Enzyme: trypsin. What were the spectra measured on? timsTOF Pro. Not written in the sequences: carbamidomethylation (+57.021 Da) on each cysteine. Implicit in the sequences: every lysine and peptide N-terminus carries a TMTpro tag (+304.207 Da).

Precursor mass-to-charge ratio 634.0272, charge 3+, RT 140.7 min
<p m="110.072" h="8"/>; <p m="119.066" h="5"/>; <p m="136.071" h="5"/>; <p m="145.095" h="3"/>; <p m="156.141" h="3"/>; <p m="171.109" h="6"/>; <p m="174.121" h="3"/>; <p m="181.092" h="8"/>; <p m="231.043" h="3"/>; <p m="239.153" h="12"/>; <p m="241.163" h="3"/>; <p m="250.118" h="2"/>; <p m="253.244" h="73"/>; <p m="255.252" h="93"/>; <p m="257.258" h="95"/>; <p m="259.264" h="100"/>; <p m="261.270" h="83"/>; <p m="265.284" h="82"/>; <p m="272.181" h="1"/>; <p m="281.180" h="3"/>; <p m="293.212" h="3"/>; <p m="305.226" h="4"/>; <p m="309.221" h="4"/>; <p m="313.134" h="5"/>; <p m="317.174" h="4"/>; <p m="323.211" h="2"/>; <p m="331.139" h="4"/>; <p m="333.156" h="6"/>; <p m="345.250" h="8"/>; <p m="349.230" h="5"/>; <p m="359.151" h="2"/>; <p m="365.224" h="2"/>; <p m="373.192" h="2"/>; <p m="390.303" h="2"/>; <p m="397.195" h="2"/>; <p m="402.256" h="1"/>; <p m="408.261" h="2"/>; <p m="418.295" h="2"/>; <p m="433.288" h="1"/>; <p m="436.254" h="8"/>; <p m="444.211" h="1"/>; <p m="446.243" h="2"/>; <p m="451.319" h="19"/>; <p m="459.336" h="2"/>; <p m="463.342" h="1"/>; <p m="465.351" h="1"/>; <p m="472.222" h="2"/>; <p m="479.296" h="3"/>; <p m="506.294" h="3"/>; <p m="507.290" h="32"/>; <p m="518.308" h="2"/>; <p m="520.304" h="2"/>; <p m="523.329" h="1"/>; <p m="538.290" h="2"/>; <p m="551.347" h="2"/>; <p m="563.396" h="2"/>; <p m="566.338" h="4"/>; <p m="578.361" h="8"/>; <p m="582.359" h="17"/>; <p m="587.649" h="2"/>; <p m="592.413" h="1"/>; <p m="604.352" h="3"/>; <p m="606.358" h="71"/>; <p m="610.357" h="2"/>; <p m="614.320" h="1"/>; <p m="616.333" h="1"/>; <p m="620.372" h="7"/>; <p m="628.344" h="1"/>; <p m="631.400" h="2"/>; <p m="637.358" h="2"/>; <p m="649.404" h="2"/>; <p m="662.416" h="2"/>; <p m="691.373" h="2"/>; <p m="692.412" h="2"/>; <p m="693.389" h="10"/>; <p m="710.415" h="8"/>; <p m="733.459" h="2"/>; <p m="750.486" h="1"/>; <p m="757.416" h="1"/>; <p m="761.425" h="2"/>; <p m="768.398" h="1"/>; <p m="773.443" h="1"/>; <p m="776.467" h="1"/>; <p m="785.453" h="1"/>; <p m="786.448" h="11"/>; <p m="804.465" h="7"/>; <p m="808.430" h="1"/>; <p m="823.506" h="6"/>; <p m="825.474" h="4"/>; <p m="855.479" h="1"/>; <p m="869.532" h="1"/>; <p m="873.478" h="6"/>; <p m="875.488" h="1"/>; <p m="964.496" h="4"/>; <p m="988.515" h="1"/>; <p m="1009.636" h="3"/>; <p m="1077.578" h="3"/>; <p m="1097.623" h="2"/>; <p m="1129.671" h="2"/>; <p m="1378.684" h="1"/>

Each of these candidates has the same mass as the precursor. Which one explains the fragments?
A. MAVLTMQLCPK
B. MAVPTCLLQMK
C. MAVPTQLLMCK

B = MAVPTCLLQMK.

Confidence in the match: 99%
Ions assigned: b3 at 606.358 | b2 at 507.290 | y1 at 451.319 | y2 at 582.359 | b5-H2O at 786.448 | y3-NH3 at 693.389 | y3 at 710.415 | a3 at 578.361 | b1 at 436.254 | b5 at 804.465 | y4 at 823.506 | b6 at 964.496 | b7 at 1077.578 | a2 at 479.296 | y3-H2O at 692.412 | a1 at 408.261 | internal LQM at 373.192 | internal PTCL at 472.222 | a5 at 776.467 | precursor-NH3^3 at 628.344